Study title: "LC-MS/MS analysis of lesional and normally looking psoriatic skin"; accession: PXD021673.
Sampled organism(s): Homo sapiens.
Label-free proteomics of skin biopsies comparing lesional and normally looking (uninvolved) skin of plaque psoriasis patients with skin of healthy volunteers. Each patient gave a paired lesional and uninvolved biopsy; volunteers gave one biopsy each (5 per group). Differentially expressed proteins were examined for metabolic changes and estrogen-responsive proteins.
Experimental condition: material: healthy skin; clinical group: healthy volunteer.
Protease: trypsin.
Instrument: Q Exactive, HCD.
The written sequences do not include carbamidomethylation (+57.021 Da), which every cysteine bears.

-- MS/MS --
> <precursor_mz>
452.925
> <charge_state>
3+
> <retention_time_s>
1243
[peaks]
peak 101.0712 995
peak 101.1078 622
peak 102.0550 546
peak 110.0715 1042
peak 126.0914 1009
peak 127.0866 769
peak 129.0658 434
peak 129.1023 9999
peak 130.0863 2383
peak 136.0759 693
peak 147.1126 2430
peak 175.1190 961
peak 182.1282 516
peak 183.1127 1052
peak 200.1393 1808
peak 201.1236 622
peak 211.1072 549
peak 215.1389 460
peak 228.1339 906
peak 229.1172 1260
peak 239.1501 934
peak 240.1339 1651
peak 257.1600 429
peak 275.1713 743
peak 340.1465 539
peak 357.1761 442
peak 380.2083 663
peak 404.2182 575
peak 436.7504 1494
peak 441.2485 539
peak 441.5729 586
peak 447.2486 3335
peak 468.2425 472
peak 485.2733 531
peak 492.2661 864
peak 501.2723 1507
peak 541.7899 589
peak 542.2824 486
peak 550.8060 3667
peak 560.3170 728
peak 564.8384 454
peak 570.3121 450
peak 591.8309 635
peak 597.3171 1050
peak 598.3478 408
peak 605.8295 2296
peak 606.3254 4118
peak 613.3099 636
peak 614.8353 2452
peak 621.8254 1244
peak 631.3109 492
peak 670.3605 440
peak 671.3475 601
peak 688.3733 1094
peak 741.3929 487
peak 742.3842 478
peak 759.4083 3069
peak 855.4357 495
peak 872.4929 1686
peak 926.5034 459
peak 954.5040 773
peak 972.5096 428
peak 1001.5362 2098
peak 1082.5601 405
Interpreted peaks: immonium Q = 101.0712, a(1) = 101.1078, immonium E = 102.0550, int GA = 129.0658, y(1)-H2O = 129.1023, y(1)-NH3 = 130.0863, y(1) = 147.1126, y(2)-H2O = 200.1393, y(2)-NH3 = 201.1236, int VE-H2O = 211.1072, int QV = 228.1339, int VE = 229.1172, b(2)-H2O = 239.1501, b(2)-NH3 = 240.1339, b(2) = 257.1600, y(3) = 275.1713, int QVE = 357.1761, y(7)++ = 380.2083, y(4) = 404.2182, y(8)++ = 436.7504, prec-NH3+++ = 447.2486, b(4)-NH3 = 468.2425, b(4) = 485.2733, y(9)-H2O++ = 492.2661, y(9)++ = 501.2723, y(10)++ = 550.8060, y(5) = 560.3170, b(10)++ = 570.3121, b(11)-NH3++ = 597.3171, b(11)++ = 605.8295, y(11)-NH3++ = 606.3254, y(11)++ = 614.8353, y(6)-H2O = 670.3605, y(6)-NH3 = 671.3475, y(6) = 688.3733, y(7)-H2O = 741.3929, y(7)-NH3 = 742.3842, y(7) = 759.4083, y(8) = 872.4929, y(9) = 1001.5362
Best match: KQVEIAQREGAK
Match probability: 0.99
PTMs: none; Formula: C57H101N19O19; Calculated mass: 1355.7521 Da; Matched intensity: 80%; Backbone bonds with an ion: 11 of 11; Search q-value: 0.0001; Protein: Argininosuccinate synthase (ASS1, P00966); Protein positions: 101-112; Neutral mass: 1355.753 Da; Residues whose order the peaks leave open: none